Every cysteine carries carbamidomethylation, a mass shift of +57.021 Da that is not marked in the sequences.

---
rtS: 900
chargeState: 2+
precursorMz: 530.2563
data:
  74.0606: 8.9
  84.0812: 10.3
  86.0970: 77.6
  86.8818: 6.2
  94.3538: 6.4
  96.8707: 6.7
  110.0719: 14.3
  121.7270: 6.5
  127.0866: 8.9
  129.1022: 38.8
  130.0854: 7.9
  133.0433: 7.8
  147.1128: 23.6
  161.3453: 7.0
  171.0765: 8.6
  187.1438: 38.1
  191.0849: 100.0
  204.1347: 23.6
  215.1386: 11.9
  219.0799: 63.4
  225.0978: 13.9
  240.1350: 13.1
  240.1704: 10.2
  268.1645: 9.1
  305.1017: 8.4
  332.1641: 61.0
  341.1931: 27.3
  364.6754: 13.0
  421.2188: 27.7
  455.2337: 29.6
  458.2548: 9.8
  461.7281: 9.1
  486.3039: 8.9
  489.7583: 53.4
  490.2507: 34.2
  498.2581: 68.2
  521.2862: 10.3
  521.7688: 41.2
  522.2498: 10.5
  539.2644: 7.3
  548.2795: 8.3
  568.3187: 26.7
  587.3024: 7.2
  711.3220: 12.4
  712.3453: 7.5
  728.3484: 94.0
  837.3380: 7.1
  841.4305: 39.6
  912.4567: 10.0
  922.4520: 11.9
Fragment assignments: 147.11 [y(1)]; 204.13 [y(2)]; 341.19 [y(3)]; 455.23 [y(4)]; 568.32 [y(5)]; 728.35 [y(6)]; 364.68 [y(6)++]; 841.43 [y(7)]; 421.22 [y(7)++]; 912.46 [y(8)]; 219.08 [b(2)]; 332.16 [b(3)]; 129.10 [y(1)-H2O]; 130.09 [y(1)-NH3]; 711.32 [y(6)-NH3]; 268.16 [b(3)-CH4SO]; 191.08 [a(2)]; 498.26 [precursor-CH4SO++]; 84.08 [imm K-NH3]; 86.10 [imm L/I]; 110.07 [imm H]; 133.04 [imm C(cam)]
Top candidate: M[+15.9949]AICINHGK 99%
Elemental formula: C43H74N14O13S2
Error: -2.0 ppm
Matched intensity: 67%
Cleavages seen: 8 of 8
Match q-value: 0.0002
Protein match: Uncharacterized protein (PSYICH_LOCUS1980, A0A9P0G516)
Residues: 62-70
Species: Psylliodes chrysocephalus
Observed mass: 1058.498 Da
Order not shown by the fragments: none

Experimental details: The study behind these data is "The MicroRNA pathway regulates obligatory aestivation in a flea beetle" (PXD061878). The sample is from Psylliodes chrysocephalus. Recorded for this sample: material: whole body, adult females (pool of 4). Proteins were digested with trypsin. Instrument: Q Exactive, HCD.